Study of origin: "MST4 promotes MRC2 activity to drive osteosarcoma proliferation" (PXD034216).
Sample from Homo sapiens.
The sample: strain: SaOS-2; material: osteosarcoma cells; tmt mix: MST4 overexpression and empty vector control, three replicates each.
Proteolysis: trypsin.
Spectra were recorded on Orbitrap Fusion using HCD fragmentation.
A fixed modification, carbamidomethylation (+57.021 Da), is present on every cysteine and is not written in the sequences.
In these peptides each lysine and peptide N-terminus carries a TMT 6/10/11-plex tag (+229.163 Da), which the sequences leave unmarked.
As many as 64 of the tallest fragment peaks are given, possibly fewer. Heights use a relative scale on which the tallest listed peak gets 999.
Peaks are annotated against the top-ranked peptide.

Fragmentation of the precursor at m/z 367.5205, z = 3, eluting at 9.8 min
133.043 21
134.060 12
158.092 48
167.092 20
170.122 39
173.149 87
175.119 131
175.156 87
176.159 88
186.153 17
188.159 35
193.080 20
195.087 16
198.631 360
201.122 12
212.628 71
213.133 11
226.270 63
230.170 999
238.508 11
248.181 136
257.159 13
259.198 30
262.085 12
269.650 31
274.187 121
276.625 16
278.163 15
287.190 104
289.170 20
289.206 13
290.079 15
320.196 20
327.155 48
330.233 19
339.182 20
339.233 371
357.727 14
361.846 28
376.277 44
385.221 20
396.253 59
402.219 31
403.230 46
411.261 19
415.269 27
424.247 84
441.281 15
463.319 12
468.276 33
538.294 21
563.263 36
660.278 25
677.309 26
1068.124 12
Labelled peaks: y1 +R = 175.119, y2 +V = 274.187, y3 +E = 403.230, y4 +C = 563.263, y5 +N = 677.309, b1 +G = 287.190, b2 +H = 424.247, b2(2+) = 212.628, b3 +N = 538.294, b3(2+) = 269.650, y1-17 = 158.092, y2-17 = 257.159, y3-18 = 385.221, y5-17 = 660.278, a1 = 259.198, a2 = 396.253, parent-17(3+) = 361.846, imm(C(cam)) = 133.043, tag ion = 230.170
Shortlist: {"GHNCEVR": "very high, 99%"}
Modified residues: only the fixed ones | Chemical formula: C41[13C]4H74N15[15N]O14S | Precursor error: +0.1 ppm | Intensity explained: 52% | Neutral mass: 1099.540 Da | Residues whose order the peaks leave open: none